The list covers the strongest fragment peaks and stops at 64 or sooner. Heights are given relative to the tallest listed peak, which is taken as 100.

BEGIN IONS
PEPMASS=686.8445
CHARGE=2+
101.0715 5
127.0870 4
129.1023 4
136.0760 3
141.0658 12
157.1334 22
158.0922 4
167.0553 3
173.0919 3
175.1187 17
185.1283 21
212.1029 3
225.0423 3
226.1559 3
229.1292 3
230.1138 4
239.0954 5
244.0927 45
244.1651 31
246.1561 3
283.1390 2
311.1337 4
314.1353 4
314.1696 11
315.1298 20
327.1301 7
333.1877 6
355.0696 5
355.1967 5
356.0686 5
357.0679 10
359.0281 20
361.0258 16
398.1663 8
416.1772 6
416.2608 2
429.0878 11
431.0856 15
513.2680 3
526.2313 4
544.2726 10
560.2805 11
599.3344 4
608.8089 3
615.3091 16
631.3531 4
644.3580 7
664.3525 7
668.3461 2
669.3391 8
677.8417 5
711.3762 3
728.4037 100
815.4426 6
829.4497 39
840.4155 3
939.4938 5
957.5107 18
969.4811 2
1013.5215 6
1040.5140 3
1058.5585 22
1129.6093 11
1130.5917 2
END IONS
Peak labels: 101.0715 a1 | 157.1334 int. AL-28 | 158.0922 y1-17 | 173.0919 int. AT | 175.1187 y1 | 185.1283 int. AL | 212.1029 int. PGG | 230.1138 int. TQ | 244.0927 b2 | 315.1298 b3 | 398.1663 b4-18 | 416.1772 b4 | 416.2608 y4 | 631.3531 y7 | 677.8417 prec-18^2 | 711.3762 y8-17 | 728.4037 y8 | 829.4497 y9 | 939.4938 y10-18 | 957.5107 y10 | 1058.5585 y11
Assignment: (cam)-ADATQTPGGTGALR, 0.50; alternatively AD(cam)ATQTPGGTGALR, 0.25

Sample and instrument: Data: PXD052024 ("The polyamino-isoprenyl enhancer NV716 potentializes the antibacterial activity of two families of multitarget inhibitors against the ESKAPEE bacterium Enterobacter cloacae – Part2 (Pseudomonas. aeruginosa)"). The specimen is from Pseudomonas aeruginosa BWHPSA046. Experimental condition: strain: PAO1; material: total cell lysate; extract: streptavidin enrichment of desthiobiotin-clicked proteins. Cleaved with trypsin. Spectrometer: Q Exactive Plus. Charge deconvolution was applied to those fragments whose charge was readable.